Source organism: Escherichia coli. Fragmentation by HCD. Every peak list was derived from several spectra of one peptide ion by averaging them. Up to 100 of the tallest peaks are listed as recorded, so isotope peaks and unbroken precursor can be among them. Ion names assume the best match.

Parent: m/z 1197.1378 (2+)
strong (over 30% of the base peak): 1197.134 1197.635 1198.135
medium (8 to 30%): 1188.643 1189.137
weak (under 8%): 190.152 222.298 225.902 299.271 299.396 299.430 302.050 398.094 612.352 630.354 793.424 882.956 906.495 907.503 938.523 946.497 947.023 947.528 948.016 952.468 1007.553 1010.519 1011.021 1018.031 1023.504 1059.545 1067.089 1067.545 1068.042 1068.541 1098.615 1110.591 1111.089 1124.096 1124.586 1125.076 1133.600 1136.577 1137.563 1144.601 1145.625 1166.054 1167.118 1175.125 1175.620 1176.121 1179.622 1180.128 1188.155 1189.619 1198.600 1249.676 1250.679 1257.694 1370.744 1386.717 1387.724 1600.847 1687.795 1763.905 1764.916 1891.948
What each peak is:
630.35 → y(5)
793.42 → y(6)
906.50 → y(7)
1007.55 → y(8)
1144.60 → y(9)
1257.69 → y(10)
1370.74 → y(11)
947.02 → y(16)++
1111.09 → y(20)++
952.47 → b(10)
1023.50 → b(11)
1136.58 → b(12)
1249.68 → b(13)
1386.72 → b(14)
1600.85 → b(16)
1763.91 → b(17)
1891.95 → b(18)
946.50 → b(18)++
1010.52 → b(19)++
1067.55 → b(20)++
1124.10 → b(21)++
938.52 → y(16)-NH3++
1067.09 → y(19)-NH3++
1188.16 → precursor-H2O++
1188.64 → precursor-NH3++
1197.13 → precursor++
907.50 → y(7) iso1
947.53 → y(16)++ iso1
948.02 → y(16)++ iso2
1011.02 → b(19)++ iso1
1068.04 → b(20)++ iso1
1068.54 → b(20)++ iso2
1124.59 → b(21)++ iso1
1125.08 → b(21)++ iso2
1137.56 → b(12) iso1
1189.14 → precursor-NH3++ iso1
1189.62 → precursor-NH3++ iso2
1197.64 → precursor++ iso1
1198.14 → precursor++ iso2
1250.68 → b(13) iso1
1387.72 → b(14) iso1
1764.92 → b(17) iso1
Match: TAAAADRTGHALLHTLYQQNLK
Estimated confidence: 0.99
Next best: -
Mods: none
Backbone bonds with an ion: 14 of 21
Order taken from the database: T1-A2, A3-D6, R7-H10